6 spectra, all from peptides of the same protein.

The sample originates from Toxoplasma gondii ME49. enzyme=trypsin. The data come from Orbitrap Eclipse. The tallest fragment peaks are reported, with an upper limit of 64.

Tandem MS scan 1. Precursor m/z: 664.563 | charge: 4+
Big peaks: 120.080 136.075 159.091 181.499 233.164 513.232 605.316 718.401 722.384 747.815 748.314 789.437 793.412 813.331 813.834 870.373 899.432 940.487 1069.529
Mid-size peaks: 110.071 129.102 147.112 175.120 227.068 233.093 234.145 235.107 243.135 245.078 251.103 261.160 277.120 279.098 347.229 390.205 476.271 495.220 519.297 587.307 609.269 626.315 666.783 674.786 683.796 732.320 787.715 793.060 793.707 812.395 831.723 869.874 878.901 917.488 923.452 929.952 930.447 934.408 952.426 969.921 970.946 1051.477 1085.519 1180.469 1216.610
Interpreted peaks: y1 +K 147.11 | y2 +S 234.15 | y3 +L 347.23 | y4 +E 476.27 | y5 +E 605.32 | y6 +L 718.40 | y7 +A 789.44 | y8 +Q 917.49 | y17++ 929.95 | y21+++ 793.06 | b2 +YD 279.10 | b13++ 747.82 | b14++ +M 813.33 | b15++ +L 869.87 | y1-H2O 129.10 | y5-H2O 587.31 | b12-NH3++ 674.79 | a2 251.10 | H immonium 110.07 | F immonium 120.08 | Y immonium 136.08 | b13++ M+1 748.31 | y17++ M+1 930.45
First choice: YDFENKDSASAHEMLQALEELSK
Match probability: 99%
Next best: n/a

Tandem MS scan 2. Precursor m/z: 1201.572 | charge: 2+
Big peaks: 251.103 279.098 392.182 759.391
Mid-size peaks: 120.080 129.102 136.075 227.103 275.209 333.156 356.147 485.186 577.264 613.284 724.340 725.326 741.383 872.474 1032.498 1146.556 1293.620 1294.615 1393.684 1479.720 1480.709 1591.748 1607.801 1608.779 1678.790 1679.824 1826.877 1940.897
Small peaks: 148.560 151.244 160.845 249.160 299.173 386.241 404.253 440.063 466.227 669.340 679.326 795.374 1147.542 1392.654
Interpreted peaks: y2 +KK 275.21 | y3 +E 404.25 | y6 +PEE 759.39 | y7 +L 872.47 | y8 +C[+57.0215] 1032.50 | y9 +N 1146.56 | y10 +F 1293.62 | y12 +SV 1479.72 | y13 +Q 1607.80 | b2 +DY 279.10 | b3 +L 392.18 | b5 +AN 577.26 | b6 +F 724.34 | b7 +A 795.37 | y1-H2O 129.10 | y3-H2O 386.24 | y6-H2O 741.38 | a2 251.10 | int. PE 227.10 | int. LAN 299.17 | int. ANF 333.16 | int. PEE 356.15 | int. PEEE 485.19 | int. PEEEK 613.28 | F immonium 120.08 | Y immonium 136.08 | y10 M+1 1294.62
First choice: DYLANFAQSVFNC[+57.0215]LPEEEKK
Match probability: 99%
Next best: n/a

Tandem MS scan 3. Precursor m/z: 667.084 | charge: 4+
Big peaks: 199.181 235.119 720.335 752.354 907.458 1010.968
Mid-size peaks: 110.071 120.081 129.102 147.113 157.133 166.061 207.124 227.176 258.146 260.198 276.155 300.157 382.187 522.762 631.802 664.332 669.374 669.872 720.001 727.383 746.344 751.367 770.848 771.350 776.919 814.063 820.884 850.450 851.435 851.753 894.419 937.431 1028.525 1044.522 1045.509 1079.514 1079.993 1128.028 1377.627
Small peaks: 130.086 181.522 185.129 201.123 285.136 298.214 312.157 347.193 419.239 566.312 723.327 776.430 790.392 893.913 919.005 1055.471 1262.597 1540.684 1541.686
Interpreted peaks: y1 +K 147.11 | y2 +E 276.16 | y3 +A 347.19 | y6 +GPY 664.33 | y7 +S 751.37 | y8 +V 850.45 | y9 +G 907.46 | y10 +H 1044.52 | y10++ 522.76 | y12 +SM 1262.60 | y12++ 631.80 | y13 +D 1377.63 | y14 +Y 1540.68 | y14++ 770.85 | y16++ +FV 893.91 | y17++ +S 937.43 | y18++ +F 1010.97 | y19++ +H 1079.51 | y19+++ 720.00 | y20++ +P 1128.03 | y20+++ 752.35 | y23+++ +LAL 851.44 | b2 +LL 227.18 | b3 +A 298.21 | y1-H2O 129.10 | y1-NH3 130.09 | y2-H2O 258.15 | a2 199.18 | int. LA-CO 157.13 | int. LA 185.13 | int. PH-CO 207.12 | int. PH 235.12 | int. HF 285.14 | int. PHF 382.19 | H immonium 110.07 | F immonium 120.08 | y19+++ M+1 720.34 | y14++ M+1 771.35 | y16++ M+1 894.42 | y14 M+1 1541.69
First choice: LLALPHFSFVYDSMHGVSGPYAEK
Match probability: 99%
Next best: n/a

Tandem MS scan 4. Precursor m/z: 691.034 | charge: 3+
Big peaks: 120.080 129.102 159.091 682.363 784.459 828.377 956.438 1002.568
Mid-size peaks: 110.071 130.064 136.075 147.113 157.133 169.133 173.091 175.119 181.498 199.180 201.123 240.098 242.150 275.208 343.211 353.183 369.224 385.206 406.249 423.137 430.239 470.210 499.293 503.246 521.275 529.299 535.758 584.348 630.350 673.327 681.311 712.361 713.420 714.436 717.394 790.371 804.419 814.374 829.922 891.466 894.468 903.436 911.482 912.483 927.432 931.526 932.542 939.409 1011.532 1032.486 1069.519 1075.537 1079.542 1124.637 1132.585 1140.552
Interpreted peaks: y1 +K 147.11 | y2 +K 275.21 | y3 +M 406.25 | y4 +D 521.28 | y5 +C[+57.0215] 681.31 | y6 +F 828.38 | y7 +Q 956.44 | y8 +L 1069.52 | y9 +A 1140.55 | b2 +TA 173.09 | b5 +LKD 529.30 | b7 +IA 713.42 | b8 +A 784.46 | b9 +F 931.53 | b10 +A 1002.57 | y1-H2O 129.10 | y7-NH3 939.41 | y7-NH3++ 470.21 | int. LQ 242.15 | int. FC[+57.0215]D 423.14 | F immonium 120.08
First choice: TALKDIAAFALQFC[+57.0215]DMKK
Match probability: 90%
Next best: n/a

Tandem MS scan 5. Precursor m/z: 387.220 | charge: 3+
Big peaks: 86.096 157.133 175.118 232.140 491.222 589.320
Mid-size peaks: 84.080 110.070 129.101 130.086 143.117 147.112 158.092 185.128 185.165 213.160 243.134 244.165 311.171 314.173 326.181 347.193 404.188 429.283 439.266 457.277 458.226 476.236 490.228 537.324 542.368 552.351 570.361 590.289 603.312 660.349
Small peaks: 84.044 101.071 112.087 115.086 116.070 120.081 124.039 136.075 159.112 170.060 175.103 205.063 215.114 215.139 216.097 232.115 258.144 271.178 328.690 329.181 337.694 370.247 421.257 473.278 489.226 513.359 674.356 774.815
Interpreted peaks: y1 +R 175.12 | y2 +G 232.14 | y4 +GD 404.19 | y5 +S 491.22 | y6 +V 590.29 | b5 457.28 | b6 +L 570.36 | y1-NH3 158.09 | y2-NH3 215.11 | b4-H2O 326.18 | b5-H2O 439.27 | b6-H2O 552.35 | a5 429.28 | a6 542.37 | int. LV-CO 185.17 | int. LV 213.16 | int. TL 215.14 | int. GGT 216.10 | int. GGTL 329.18 | K-NH3 immonium 84.08 | L/I immonium 86.10 | R-NH3 immonium 112.09
First choice: KGGTLLVSGDGR
Match probability: 99%
Next best: n/a

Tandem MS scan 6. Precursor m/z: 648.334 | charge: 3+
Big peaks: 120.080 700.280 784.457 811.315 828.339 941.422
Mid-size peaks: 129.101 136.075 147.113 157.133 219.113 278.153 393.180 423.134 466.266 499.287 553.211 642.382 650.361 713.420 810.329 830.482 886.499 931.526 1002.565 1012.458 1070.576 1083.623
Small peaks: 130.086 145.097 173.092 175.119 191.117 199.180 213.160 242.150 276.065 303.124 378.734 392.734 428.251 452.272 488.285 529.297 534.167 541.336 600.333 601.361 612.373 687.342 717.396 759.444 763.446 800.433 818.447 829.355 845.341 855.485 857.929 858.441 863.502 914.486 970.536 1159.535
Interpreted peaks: y1 +K 147.11 | y2 +M 278.15 | y3 +D 393.18 | y4 +C[+57.0215] 553.21 | y5 +F 700.28 | y6 +Q 828.34 | y7 +L 941.42 | y8 +A 1012.46 | y9 +F 1159.54 | b2 +TA 173.09 | b5 +LKD 529.30 | b6 +I 642.38 | b7 +A 713.42 | b8 +A 784.46 | b8++ 392.73 | b9 +F 931.53 | b9++ 466.27 | b10 +A 1002.57 | y1-H2O 129.10 | y1-NH3 130.09 | y6-H2O 810.33 | y6-NH3 811.32 | a2 145.10 | int. AF-CO 191.12 | int. AF 219.11 | int. LQ 242.15 | int. C[+57.0215]D 276.07 | int. FC[+57.0215]D 423.13 | int. ALKD 428.25 | F immonium 120.08
First choice: TALKDIAAFALQFC[+57.0215]DMK
Match probability: 99%
Next best: n/a

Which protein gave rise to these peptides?
phosphoglucomutase (alpha-D-glucose-1,6-bisphosphate-dependent) (GPM1, S8GGT0).

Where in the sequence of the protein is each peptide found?
DYLANFAQSVFNCLPEEEKK (60-79), KGGTLLVSGDGR (79-90), LLALPHFSFVYDSMHGVSGPYAEK (236-259), YDFENKDSASAHEMLQALEELSK (497-519), TALKDIAAFALQFCDMK (609-625), TALKDIAAFALQFCDMKK (609-626).

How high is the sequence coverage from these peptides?
A total of 96 of 637 residues (15%).